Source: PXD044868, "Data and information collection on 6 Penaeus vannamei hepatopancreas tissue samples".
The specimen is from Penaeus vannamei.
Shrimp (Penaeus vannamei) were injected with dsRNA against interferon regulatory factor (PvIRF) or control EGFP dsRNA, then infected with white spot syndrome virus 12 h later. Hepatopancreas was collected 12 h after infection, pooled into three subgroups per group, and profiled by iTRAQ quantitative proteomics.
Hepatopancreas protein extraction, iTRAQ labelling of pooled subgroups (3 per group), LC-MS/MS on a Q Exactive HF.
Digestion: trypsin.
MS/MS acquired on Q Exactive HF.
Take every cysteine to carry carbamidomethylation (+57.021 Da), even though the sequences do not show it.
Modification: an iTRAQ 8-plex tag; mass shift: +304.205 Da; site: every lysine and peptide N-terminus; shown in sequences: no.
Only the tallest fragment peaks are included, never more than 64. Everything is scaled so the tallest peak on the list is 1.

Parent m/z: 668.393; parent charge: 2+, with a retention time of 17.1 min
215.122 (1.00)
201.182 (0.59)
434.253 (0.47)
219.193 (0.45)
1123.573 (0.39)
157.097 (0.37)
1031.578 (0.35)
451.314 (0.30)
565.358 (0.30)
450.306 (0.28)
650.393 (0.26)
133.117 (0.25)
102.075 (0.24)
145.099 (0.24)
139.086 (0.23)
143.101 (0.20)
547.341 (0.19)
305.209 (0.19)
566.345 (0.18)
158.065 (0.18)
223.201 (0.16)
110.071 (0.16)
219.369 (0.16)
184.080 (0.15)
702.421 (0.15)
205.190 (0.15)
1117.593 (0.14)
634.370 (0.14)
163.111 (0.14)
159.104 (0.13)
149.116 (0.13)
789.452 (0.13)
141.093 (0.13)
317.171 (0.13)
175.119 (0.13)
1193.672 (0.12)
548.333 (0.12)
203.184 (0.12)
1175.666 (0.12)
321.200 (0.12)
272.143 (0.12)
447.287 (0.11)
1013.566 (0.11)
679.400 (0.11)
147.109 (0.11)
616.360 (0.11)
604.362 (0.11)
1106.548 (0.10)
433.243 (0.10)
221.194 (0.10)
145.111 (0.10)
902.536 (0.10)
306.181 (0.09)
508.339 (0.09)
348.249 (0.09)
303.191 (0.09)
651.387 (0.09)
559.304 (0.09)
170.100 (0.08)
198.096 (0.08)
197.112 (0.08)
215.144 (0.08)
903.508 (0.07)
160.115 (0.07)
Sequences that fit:
- ELSHGGK (confidence 99%)
Molecular formula: C44[13C]14H98N16[15N]2O17 | Calculated monoisotopic mass: 1334.7768 Da | Backbone bonds with an ion: 6 of 6 | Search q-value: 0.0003 | Precursor neutral mass: 1334.771 Da
Peaks accounted for:
b1+: 434.253
y1+: 451.314
y3+: 565.358
b2+: 547.341
Imm-H: 110.071
y4+: 702.421
b3+: 634.370
y5+: 789.452
y3-NH3+: 548.333
b3-H2O+: 616.360
y6+: 902.536
y2+: 508.339